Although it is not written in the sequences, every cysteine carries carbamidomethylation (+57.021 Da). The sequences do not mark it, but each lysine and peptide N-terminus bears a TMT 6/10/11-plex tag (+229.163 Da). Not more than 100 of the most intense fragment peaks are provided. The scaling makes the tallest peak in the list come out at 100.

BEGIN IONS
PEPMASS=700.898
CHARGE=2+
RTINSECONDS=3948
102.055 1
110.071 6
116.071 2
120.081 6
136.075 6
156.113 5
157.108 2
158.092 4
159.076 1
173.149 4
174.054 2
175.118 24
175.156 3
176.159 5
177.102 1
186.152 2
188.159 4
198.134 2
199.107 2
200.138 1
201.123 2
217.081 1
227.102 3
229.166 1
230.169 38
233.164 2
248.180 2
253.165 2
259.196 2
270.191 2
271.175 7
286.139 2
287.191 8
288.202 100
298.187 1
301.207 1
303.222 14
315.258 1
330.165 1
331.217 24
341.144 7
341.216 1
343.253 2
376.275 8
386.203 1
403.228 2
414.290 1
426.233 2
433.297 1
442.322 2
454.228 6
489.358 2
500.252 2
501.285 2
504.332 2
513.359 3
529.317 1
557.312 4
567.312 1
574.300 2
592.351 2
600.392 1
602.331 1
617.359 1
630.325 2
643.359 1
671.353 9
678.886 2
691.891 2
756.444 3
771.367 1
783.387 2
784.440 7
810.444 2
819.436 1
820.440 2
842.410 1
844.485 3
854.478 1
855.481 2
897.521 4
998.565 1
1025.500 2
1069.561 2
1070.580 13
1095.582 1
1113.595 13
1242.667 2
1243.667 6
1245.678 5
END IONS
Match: TPENLITDIR (almost certain, 99%)
Modified residues: only the fixed ones
Share of listed intensity explained: 69%
Backbone bonds with an ion: 8 of 9
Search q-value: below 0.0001
Protein's organism: Mus musculus
Order not fixed by the main ion series: P2-E3
Marked peaks: immonium E (102.06); y(1)-H2O (157.11); y(1)-NH3 (158.09); y(1) (175.12); int(PE-CO) (199.11); int(TD) (217.08); int(PE) (227.10); whole tag (230.17); y(2)-H2O (270.19); y(2)-NH3 (271.18); y(2) (288.20); a(1) (303.22); int(ITD) (330.17); b(1) (331.22); int(PEN) (341.14); int(NLI) (341.22); y(3)-NH3 (386.20); y(3) (403.23); int(PENL) (454.23); a(3) (529.32); b(3) (557.31); int(PENLI) (567.31); y(5) (617.36); a(4) (643.36); b(4) (671.35); prec-H2O^2 (691.89); a(5) (756.44); b(5) (784.44); y(7) (844.49); b(6) (897.52); b(7) (998.57); y(9) (1070.58); b(8)-H2O (1095.58); b(8) (1113.60)

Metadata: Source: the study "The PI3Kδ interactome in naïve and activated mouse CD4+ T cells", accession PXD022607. The sample material stems from Mus musculus. For digestion, trypsin was used. Instrument and fragmentation method: Q Exactive Plus, HCD.